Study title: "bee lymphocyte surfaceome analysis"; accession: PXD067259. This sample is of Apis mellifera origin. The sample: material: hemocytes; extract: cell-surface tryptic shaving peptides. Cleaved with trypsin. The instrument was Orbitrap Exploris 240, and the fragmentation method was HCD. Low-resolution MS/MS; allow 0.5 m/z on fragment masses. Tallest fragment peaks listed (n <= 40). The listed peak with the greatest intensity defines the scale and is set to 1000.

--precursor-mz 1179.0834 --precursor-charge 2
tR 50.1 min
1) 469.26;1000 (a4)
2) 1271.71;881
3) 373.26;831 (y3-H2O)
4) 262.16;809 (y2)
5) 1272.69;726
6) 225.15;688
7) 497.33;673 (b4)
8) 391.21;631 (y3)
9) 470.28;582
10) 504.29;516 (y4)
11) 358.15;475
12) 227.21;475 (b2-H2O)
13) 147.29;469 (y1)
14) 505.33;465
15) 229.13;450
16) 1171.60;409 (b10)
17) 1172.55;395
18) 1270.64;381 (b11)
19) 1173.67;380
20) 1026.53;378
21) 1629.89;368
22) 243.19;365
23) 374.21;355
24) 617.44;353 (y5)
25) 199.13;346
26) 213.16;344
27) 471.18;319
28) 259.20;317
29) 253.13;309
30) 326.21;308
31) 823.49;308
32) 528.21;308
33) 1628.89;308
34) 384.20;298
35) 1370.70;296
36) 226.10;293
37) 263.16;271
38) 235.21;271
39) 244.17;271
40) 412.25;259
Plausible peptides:
- IMDHPDISDFVVEEILIEDK (fairly high, 90%)
Modified residues: none; Elemental formula: C105H165N23O36S; Precursor mass error: +0.6 ppm; Matched intensity: 37%; Bond coverage: 8 of 19; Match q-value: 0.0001; From protein: Hemocytin isoform X1 (LOC411597, A0A7M7GRN2); Observed mass: 2356.152 Da